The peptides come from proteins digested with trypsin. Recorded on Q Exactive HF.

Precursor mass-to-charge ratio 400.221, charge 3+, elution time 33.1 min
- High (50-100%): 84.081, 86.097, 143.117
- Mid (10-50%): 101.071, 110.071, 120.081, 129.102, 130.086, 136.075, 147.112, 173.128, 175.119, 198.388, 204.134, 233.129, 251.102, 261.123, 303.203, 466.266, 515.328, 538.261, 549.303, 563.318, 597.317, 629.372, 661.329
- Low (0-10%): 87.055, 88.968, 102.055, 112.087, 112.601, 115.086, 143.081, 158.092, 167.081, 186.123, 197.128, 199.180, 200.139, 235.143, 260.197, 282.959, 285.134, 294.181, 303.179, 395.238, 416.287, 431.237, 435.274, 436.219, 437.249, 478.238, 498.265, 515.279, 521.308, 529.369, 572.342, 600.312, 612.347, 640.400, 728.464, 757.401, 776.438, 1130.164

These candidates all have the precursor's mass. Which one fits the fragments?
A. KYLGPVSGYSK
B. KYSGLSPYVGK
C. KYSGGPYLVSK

B = KYSGLSPYVGK. Counting the matched b and y ions gives 1 for A, 8 for B and 2 for C.

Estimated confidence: 99%
Peak identities: y1 147.112 | y2 204.134 | y3 303.203 | y4 466.266 | y5 563.318 | b4 436.219 | b5 549.303 | b9(2+) 498.265 | y1-18 129.102 | y1-17 130.086 | y2-18 186.123 | a5 521.308 | K-17 immonium 84.081 | L/I immonium 86.097 | Y immonium 136.075